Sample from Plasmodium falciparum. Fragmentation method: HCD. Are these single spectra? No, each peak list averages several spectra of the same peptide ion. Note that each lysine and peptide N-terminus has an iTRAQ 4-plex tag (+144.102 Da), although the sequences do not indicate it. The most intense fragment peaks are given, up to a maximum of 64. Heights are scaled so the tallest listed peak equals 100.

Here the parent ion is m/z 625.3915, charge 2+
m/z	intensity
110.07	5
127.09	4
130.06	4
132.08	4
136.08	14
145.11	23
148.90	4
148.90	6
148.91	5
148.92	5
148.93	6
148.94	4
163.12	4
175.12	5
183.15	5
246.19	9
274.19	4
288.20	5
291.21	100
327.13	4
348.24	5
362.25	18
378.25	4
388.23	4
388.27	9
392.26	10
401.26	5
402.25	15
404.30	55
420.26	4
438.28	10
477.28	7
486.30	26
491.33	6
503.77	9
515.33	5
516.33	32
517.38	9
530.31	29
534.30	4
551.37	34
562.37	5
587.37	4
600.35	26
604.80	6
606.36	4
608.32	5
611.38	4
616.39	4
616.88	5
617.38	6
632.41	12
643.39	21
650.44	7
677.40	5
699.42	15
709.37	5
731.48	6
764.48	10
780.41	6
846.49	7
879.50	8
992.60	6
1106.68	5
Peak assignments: 291.21 [y1 +K], 404.30 [y2 +I], 551.37 [y3 +F], 650.44 [y4 +V], 764.48 [y5 +N], 879.50 [y6 +D], 992.60 [y7 +L], 486.30 [b3 +LLD], 600.35 [b4 +N], 699.42 [b5 +V], 846.49 [b6 +F], 274.19 [y1-17], 616.39 [p-18(2+)], 616.88 [p-17(2+)], 145.11 [tag ion], 617.38 [p-17(2+) iso1]
Proposed sequence: LLDNVFIK [99%]
Molecular formula: C54[13C]6H100N12[15N]2O14; Explained intensity: 48%; Bonds covered: 7 of 7; Order not fixed by the main ion series: none